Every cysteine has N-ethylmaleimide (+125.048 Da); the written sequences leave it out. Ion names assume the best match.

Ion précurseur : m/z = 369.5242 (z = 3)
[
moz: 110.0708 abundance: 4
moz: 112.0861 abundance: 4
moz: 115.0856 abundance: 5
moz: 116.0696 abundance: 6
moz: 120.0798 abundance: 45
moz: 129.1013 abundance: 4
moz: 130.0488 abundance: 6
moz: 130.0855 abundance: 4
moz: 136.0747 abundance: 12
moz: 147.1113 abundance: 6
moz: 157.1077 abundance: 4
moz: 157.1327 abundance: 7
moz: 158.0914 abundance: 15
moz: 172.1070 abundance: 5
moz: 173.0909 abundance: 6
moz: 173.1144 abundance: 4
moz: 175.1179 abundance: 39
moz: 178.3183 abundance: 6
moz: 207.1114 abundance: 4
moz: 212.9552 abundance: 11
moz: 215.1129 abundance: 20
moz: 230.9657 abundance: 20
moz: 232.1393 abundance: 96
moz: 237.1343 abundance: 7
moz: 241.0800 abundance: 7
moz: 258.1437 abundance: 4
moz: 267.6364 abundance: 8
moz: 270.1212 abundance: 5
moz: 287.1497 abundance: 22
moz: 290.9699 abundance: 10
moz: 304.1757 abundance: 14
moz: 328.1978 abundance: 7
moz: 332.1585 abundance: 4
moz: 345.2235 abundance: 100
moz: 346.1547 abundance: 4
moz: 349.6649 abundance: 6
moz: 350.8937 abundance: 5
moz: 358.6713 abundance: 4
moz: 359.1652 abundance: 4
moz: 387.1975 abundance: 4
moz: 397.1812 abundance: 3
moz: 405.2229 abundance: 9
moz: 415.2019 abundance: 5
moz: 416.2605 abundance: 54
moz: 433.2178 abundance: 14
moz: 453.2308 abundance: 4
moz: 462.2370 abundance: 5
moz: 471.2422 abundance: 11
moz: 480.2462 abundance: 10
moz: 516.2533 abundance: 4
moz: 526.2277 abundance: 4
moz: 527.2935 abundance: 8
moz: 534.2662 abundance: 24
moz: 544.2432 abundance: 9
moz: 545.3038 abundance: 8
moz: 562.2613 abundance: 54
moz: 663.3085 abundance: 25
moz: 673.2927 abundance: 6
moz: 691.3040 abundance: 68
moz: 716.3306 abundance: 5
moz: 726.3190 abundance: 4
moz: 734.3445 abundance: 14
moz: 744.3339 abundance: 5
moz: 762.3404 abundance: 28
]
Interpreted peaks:
175.1179 → y1
232.1393 → y2
345.2235 → y3
173.1144 → y3(2+)
416.2605 → y4
545.3038 → y5
480.2462 → y8(2+)
304.1757 → b2
433.2178 → b3
562.2613 → b4
691.3040 → b5
346.1547 → b5(2+)
762.3404 → b6
157.1077 → y1-18
158.0914 → y1-17
215.1129 → y2-17
328.1978 → y3-17
527.2935 → y5-18
471.2422 → y8-18(2+)
287.1497 → b2-17
415.2019 → b3-18
544.2432 → b4-18
673.2927 → b5-18
744.3339 → b6-18
405.2229 → a3
534.2662 → a4
663.3085 → a5
734.3445 → a6
112.0861 → Imm-R-17
120.0798 → Imm-F
Match: FREEEALGR (99%)
Monoisotopic mass: 1105.5516 Da
Error: -0.8 ppm
Share of listed intensity explained: 79%
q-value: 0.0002
Neutral mass: 1105.551 Da

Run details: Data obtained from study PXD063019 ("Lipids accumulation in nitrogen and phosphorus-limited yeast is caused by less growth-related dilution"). The study's record names Yarrowia lipolytica and Rhodotorula toruloides. Experimental condition: strain: IFO0880; material: cells; method: label-free data-dependent acquisition, Orbitrap Fusion Lumos. Proteins were digested with trypsin. The fragments were produced by HCD.